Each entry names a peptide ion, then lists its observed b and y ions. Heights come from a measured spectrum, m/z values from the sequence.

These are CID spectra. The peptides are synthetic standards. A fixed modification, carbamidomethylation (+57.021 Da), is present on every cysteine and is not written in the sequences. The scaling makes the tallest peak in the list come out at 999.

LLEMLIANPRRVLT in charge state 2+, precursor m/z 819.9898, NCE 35
356.2180;204 (b3+)
463.7802;41 (y8++)
487.2585;204 (b4+)
488.3191;204 (y4+)
520.3222;20 (y9++)
576.8642;41 (y10++)
600.3425;224 (b5+)
642.3845;999 (y11++)
644.4202;41 (y5+)
654.3845;530 (b11++)
703.9186;408 (b12++)
706.9058;122 (y12++)
713.4266;224 (b6+)
741.4730;163 (y6+)
760.4607;714 (b13++)
763.4478;61 (y13++)
784.4637;122 (b7+)
855.5159;61 (y7+)
898.5067;41 (b8+)
926.5530;122 (y8+)
1039.6371;82 (y9+)
1151.6605;163 (b10+)
1152.7212;122 (y10+)

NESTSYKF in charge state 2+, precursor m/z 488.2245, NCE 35
166.0863;150 (y1+)
244.0928;420 (b2+)
294.1812;100 (y2+)
331.1248;60 (b3+)
405.6851;60 (b7++)
431.2031;20 (y7++)
432.1725;20 (b4+)
457.2445;90 (y3+)
519.2045;10 (b5+)
544.2766;140 (y4+)
645.3243;200 (y5+)
682.2679;90 (b6+)
732.3563;999 (y6+)
810.3629;220 (b7+)
861.3989;20 (y7+)

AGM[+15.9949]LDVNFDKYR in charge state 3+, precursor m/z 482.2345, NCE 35
233.6423;20 (y3++)
276.1013;80 (b3+)
338.1823;10 (y2+)
364.6899;10 (y5++)
389.1853;30 (b4+)
421.7114;30 (y6++)
466.2773;30 (y3+)
471.2456;220 (y7++)
504.2122;30 (b5+)
528.7591;390 (y8++)
581.3042;10 (y4+)
585.3011;999 (y9++)
603.2807;20 (b6+)
658.8188;240 (y10++)
687.3295;150 (y11++)
728.3726;20 (y5+)

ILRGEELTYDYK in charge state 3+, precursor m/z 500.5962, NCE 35
227.1754;10 (b2+)
310.1761;110 (y2+)
345.1607;60 (y5++)
349.6952;20 (b6++)
383.2765;10 (b3+)
401.7027;40 (y6++)
406.2372;90 (b7++)
425.2031;80 (y3+)
456.7611;70 (b8++)
530.7453;60 (y8++)
569.3406;10 (b5+)
588.2664;110 (y4+)
595.8062;110 (b10++)
637.3066;999 (y10++)
689.3141;170 (y5+)
693.8486;50 (y11++)
698.3832;90 (b6+)
802.3981;20 (y6+)
811.4672;40 (b7+)

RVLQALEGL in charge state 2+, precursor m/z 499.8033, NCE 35
189.1234;380 (y2+)
256.1768;30 (b2+)
318.1660;300 (y3+)
341.2239;100 (b6++)
369.2609;130 (b3+)
405.7452;200 (b7++)
431.2500;140 (y4+)
434.2560;599 (b8++)
568.3566;210 (b5+)
630.3457;90 (y6+)
681.4406;729 (b6+)
743.4298;20 (y7+)
810.4832;999 (b7+)
867.5047;310 (b8+)

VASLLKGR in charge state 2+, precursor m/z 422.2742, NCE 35
171.1128;110 (b2+)
175.1190;70 (y1+)
232.1404;110 (y2+)
237.1634;10 (y4++)
258.1448;80 (b3+)
293.7054;50 (y5++)
337.2214;999 (y6++)
360.2354;270 (y3+)
371.2289;50 (b4+)
372.7400;529 (y7++)
473.3195;370 (y4+)
484.3130;50 (b5+)
586.4035;120 (y5+)
669.4294;10 (b7+)
673.4355;400 (y6+)
744.4727;40 (y7+)